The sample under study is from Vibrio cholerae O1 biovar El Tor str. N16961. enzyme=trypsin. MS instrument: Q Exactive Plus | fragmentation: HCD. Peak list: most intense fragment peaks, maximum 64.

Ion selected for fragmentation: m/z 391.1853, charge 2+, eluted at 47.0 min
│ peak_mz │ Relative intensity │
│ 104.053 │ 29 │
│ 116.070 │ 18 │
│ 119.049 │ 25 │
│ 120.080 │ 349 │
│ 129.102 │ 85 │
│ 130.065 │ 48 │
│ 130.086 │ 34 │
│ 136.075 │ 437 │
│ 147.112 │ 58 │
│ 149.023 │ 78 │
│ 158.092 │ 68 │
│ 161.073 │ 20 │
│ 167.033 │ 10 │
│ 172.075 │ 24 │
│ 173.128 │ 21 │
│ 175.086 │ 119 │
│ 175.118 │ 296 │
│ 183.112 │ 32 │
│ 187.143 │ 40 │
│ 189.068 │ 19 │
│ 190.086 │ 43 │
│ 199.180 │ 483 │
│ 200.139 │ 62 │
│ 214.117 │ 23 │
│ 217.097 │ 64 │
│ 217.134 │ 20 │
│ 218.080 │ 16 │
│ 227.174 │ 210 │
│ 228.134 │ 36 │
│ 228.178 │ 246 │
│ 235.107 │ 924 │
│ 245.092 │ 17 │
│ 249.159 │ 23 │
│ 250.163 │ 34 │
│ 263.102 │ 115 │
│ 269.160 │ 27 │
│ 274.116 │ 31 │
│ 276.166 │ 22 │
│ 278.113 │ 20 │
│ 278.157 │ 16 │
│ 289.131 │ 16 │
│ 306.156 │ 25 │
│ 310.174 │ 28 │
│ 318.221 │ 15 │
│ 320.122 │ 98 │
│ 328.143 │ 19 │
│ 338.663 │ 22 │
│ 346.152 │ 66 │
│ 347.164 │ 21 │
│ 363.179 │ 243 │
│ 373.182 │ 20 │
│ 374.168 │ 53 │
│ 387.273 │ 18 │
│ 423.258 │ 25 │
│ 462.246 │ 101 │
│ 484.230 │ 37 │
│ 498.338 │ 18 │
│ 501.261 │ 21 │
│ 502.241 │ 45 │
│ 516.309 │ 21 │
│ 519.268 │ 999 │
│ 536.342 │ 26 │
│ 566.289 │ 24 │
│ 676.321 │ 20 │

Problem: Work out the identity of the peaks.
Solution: 104.053 -> imm M; 120.080 -> imm F; 158.092 -> y1-NH3; 161.073 -> internal GM-CO; 175.118 -> y1; 189.068 -> internal GM; 214.117 -> internal GVG; 235.107 -> a2; 245.092 -> b2-H2O; 263.102 -> b2; 289.131 -> y2-NH3; 306.156 -> y2; 320.122 -> b3; 346.152 -> y3-NH3; 363.179 -> y3; 462.246 -> y4; 502.241 -> y5-NH3; 519.268 -> y5

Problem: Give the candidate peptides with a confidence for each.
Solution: DFGVGMR (confidence 0.99)

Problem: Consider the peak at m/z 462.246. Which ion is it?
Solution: For m/z 462.246, the assignment is y4: the last 4 residues (VGMR), charge 1+.

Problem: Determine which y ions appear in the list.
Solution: y1, y2, y3, y4 and y5.

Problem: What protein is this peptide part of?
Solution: Uncharacterized protein (VC_A0058, Q9KNA7), residues 195 to 201.